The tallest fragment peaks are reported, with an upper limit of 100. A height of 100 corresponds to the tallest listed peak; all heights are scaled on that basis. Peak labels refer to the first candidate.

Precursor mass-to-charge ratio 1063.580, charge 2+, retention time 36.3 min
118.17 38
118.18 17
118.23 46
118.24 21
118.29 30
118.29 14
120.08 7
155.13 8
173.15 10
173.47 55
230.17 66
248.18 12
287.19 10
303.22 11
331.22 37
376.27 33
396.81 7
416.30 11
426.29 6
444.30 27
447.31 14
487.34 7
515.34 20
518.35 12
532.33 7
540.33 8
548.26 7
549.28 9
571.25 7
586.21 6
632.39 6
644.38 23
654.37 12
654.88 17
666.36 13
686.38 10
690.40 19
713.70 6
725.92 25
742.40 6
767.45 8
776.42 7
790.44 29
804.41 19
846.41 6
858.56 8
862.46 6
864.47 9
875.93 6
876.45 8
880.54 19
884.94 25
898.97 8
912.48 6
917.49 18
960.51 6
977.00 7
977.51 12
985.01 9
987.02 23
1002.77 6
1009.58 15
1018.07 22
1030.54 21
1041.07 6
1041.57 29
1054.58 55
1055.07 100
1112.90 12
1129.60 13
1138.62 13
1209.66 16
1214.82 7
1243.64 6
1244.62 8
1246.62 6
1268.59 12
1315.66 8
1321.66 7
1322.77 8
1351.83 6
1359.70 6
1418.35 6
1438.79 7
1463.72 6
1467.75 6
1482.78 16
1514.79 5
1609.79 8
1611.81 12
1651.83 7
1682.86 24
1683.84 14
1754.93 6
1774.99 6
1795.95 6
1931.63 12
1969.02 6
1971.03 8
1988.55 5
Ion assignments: none
Proposed sequence: none found
Measured neutral mass: 2125.145 Da

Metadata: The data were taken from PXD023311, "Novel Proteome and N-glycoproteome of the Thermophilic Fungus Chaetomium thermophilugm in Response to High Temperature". The sample comes from Thermochaetoides thermophila. The protease here was trypsin. Measured on Q Exactive Plus (HCD).